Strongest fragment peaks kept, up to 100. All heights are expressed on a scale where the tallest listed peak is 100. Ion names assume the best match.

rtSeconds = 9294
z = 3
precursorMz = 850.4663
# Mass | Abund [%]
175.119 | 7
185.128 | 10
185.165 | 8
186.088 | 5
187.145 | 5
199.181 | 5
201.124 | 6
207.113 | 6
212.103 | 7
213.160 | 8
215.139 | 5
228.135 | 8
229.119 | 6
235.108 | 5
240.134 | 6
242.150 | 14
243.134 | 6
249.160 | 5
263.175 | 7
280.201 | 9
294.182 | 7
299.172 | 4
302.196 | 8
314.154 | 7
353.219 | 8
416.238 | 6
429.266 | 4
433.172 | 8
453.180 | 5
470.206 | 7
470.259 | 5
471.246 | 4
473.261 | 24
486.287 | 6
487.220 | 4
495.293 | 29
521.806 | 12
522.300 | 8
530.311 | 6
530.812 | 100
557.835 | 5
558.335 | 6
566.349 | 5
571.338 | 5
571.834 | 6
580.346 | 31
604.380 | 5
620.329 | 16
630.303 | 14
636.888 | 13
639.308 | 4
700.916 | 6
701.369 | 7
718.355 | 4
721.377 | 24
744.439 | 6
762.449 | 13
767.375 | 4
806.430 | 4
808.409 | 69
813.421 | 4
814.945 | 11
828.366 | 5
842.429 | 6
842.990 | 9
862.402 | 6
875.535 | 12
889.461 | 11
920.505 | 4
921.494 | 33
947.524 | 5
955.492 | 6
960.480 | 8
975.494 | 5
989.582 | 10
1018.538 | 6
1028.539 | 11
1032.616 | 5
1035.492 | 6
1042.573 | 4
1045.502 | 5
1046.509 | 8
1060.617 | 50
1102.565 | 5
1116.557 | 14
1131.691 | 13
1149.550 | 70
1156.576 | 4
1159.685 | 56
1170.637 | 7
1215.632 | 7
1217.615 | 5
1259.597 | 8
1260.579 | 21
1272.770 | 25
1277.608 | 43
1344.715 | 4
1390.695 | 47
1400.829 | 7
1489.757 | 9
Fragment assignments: 302.20 y2 +FK[Label:13C(6)15N(2)], 416.24 y3 +N, 473.26 y4 +G, 620.33 y5 +F, 721.38 y6 +T, 808.41 y7 +S, 921.49 y8 +I, 1149.55 y9 +C[Nethylmaleimide], 1277.61 y10 +Q, 639.31 y10++, 1390.70 y11 +L, 1489.76 y12 +V, 280.20 b2 +LR[Label:13C(6)15N(4)], 604.38 b5 +PNL, 762.45 b7 +GT, 875.54 b8 +L, 989.58 b9 +N, 495.29 b9++, 1060.62 b10 +A, 530.81 b10++, 1159.69 b11 +V, 580.35 b11++, 1272.77 b12 +L, 636.89 b12++, 1400.83 b13 +Q, 700.92 b13++, 814.95 b14++ +C[Nethylmaleimide], 1259.60 y10-H2O, 1260.58 y10-NH3, 630.30 y10-H2O++, 263.18 b2-NH3, 294.18 b5-NH3++, 744.44 b7-H2O, 429.27 b8-H2O++, 486.29 b9-H2O++, 521.81 b10-H2O++, 522.30 b10-NH3++, 571.34 b11-H2O++, 571.83 b11-NH3++, 806.43 b14-NH3++, 1032.62 a10, 1131.69 a11, 185.17 int(VL-CO), 186.09 int(NA), 187.15 int(TL-CO), 201.12 int(IS), 212.10 int(PN), 213.16 int(VL), 215.14 int(TL), 228.14 int(NL), 242.15 int(LQ), 299.17 int(LNA), 470.21 int(LQC[Nethylmaleimide])
Peptide call: LR[Label:13C(6)15N(4)]PNLGTLNAVLQC[Nethylmaleimide]ISTFGNFK[Label:13C(6)15N(2)]
Match probability: 0.99
Competing matches: none close
Modifications: a heavy SILAC label on R2, N-ethylmaleimide on C14 and a heavy SILAC label on K22 | Formula: C102[13C]12H183N25[15N]6O32S | Theoretical neutral mass: 2548.3591 Da | Matched intensity: 76% | Bond coverage: 16 of 21 | Protein: Small ribosomal subunit protein mS39 (Ptcd3, A1Z9A8) | Position in protein: 297-318 | Taxon: Drosophila melanogaster

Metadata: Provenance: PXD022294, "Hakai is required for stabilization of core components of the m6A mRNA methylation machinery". This sample is of Drosophila melanogaster origin. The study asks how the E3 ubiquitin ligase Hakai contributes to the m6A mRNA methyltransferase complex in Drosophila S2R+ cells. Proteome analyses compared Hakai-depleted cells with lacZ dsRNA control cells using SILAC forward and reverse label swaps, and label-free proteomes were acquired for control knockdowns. Conditions of this sample: strain: S2R+; material: cells; silac mix: Hakai knockdown (heavy) vs lacZ control knockdown (light), forward. Protein digestion was performed with trypsin. Acquisition: HCD on Q Exactive Plus.